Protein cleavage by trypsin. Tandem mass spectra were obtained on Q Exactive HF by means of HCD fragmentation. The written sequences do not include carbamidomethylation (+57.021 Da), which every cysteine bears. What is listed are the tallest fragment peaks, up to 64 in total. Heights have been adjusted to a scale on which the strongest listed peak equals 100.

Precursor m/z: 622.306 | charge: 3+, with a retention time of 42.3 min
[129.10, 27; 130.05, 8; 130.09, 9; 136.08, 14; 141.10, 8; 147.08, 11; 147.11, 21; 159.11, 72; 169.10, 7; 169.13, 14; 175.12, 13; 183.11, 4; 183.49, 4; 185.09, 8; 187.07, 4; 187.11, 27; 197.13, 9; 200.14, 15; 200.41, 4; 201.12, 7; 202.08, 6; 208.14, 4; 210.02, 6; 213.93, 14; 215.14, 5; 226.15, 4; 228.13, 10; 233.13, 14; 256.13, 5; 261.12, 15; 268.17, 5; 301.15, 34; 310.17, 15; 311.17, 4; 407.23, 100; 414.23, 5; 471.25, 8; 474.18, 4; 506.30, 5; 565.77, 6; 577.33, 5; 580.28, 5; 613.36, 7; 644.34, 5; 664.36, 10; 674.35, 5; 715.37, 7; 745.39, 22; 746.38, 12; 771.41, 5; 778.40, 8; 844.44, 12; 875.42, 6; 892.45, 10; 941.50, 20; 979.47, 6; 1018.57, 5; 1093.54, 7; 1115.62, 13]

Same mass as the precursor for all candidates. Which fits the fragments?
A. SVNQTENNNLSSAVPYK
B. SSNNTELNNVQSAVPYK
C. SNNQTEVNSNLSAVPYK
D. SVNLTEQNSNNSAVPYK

Selected: D, SVNLTEQNSNNSAVPYK. How many b and y ions match? 8 for A, 6 for B, 7 for C and 13 for D.

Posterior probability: 0.99
Peaks accounted for:
129.10  y1-H2O
130.09  y1-NH3
136.08  Y immonium
147.08  y2-NH3++
147.11  y1
159.11  a2
169.10  b2-H2O
169.13  int VP-CO
187.11  b2
197.13  int VP
200.14  int NL-CO
202.08  int NS
215.14  int LT
228.13  int NL
233.13  int PY-CO
261.12  int PY
268.17  int AVP
301.15  b3
310.17  y2
407.23  y3
414.23  b4
506.30  y4
577.33  y5
664.36  y6
778.40  y7
875.42  y8-NH3
892.45  y8
979.47  y9
1093.54  y10